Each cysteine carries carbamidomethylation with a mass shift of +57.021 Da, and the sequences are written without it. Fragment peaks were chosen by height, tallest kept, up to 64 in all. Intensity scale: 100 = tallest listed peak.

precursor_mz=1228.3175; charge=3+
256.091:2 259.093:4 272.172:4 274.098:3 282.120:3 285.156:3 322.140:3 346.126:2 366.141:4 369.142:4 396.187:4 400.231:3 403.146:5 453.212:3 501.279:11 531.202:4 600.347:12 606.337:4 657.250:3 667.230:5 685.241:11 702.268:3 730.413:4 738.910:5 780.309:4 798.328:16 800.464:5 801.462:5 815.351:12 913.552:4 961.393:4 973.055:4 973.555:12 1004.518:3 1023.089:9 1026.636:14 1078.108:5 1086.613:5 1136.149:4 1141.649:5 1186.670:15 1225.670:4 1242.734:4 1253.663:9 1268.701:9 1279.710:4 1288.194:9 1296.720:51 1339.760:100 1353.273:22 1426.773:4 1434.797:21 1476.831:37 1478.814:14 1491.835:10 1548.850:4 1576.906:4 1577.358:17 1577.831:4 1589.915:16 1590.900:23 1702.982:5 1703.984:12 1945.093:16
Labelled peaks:
272.172	y2
400.231	y4
501.279	y5
600.347	y6
800.464	y8
913.552	y9
1026.636	y10
1141.649	y11
1339.760	y13
1476.831	y14
738.910	y14++
1589.915	y15
1702.982	y16
1945.093	y19
973.055	y19++
1086.613	y21++
1136.149	y22++
1186.670	y23++
1296.720	y25++
1353.273	y26++
1434.797	y27++
274.098	b3
403.146	b4
531.202	b5
702.268	b7
815.351	b8
1225.670	y12-NH3
730.413	y14-NH3++
1078.108	y21-NH3++
1288.194	y25-NH3++
256.091	b3-H2O
685.241	b7-NH3
798.328	b8-NH3
961.393	b9-NH3
259.093	int(EE)
285.156	int(GNL)
322.140	int(GYT)
346.126	int(SEE)
Peptide: GSEEQGNLYIGYTVQVGNAILHPTDIITVVTGAPR
Confidence in the match: 0.99
Runners-up: none found
PTMs: none
Elemental formula: C163H260N44O53
Theoretical neutral mass: 3681.9002 Da
Error: +8.3 ppm
Bond coverage: 23 of 34
Order not shown by the fragments: G1-E3, G6-N7, G11-Y12, Q15-V16, G17-A19, P23-T24, T28-V29, G32-A33, P34-R35

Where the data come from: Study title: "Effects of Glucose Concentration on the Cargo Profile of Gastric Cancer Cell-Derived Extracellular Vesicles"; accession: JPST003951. The biological material was derived from Mus musculus. Recorded for this sample: strain: GAN-KP gastric cancer cells; material: extracellular vesicles from conditioned medium. Enzyme: trypsin. Acquisition was done on Q Exactive.